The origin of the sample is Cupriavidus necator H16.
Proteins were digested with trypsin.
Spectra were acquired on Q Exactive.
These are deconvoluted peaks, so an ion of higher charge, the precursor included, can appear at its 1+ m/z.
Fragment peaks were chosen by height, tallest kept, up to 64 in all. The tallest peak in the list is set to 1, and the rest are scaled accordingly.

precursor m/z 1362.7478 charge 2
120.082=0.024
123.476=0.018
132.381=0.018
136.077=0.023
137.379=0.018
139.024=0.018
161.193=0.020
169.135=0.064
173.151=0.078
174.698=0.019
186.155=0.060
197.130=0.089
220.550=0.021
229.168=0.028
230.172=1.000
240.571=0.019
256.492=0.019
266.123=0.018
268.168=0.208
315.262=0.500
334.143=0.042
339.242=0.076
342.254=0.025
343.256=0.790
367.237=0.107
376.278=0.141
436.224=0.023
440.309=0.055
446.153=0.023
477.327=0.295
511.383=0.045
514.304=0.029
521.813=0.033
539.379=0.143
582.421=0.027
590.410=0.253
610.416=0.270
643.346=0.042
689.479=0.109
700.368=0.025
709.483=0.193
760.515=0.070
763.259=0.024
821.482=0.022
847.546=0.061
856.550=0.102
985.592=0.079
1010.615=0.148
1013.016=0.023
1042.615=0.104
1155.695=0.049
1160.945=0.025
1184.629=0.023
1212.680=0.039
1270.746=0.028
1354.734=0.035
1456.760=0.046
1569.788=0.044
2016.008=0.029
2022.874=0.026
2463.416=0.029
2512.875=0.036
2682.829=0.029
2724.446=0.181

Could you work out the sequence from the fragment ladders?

The precursor ion at m/z 1362.7478 carries charge 2+, so its neutral mass is 2723.481 Da.

For the y series, read from the C-terminus and start from water plus a proton (19.018):
y1 376.278: +357.260 = K(+229.16)
y2 477.327: +101.049 = T
y3 590.410: +113.083 = L/I
y4 689.479: +99.069 = V
y5 760.515: +71.036 = A
y6 847.546: +87.031 = S
y7 1010.615: +163.069 = Y
y9 1212.680: +202.065 = a gap consistent with A + M, or D + S
y(n) 2016.008: +803.328 = a gap (residues unknown)
The last y ion falls 708.48 short of MH+, which corresponds to a gap (residues unknown)

Starting from a proton (1.007), the b series reads from the N-terminus:
b1 343.256: +342.249 = L/I with the terminal +229.16
b2 440.309: +97.053 = P
b3 539.379: +99.070 = V
b4 610.416: +71.037 = A
b5 709.483: +99.067 = V
b6 856.550: +147.067 = F
b7 985.592: +129.042 = E
b8 1042.615: +57.023 = G
b9 1155.695: +113.080 = L/I

The complement of y 1212.680 lies 357.12 from b 1155.695: a gap (residues unknown)

Sequence with mass gaps: (tmt)-LPVAVFEGL<gap 357.12><gap 202.065>YSAVLTK(tmt). L = Leu or Ile.

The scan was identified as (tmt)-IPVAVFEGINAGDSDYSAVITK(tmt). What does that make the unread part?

NAGD weighs 357.128, for the gap of 357.12.
SD weighs 202.059, for the gap of 202.065.
The whole peptide comes to 2723.479 Da, against 2723.481 measured.

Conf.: very high
Peak labels: 120.082 is F immonium, 136.077 is Y immonium, 169.135 is internal-PV-CO, 197.130 is internal-PV, 230.172 is cleaved tag, 268.168 is internal-PVA, 315.262 is a1, 334.143 is internal-FEG, 343.256 is b1, 367.237 is internal-PVAV, 376.278 is y1, 440.309 is b2, 477.327 is y2, 511.383 is a3, 514.304 is internal-PVAVF, 539.379 is b3, 582.421 is a4, 590.410 is y3, 610.416 is b4, 643.346 is internal-PVAVFE, 689.479 is y4, 709.483 is b5, 760.515 is y5, 847.546 is y6, 856.550 is b6, 985.592 is b7, 1010.615 is y7, 1042.615 is b8, 1155.695 is b9, 1212.680 is y9, 1569.788 is y13, 2016.008 is y17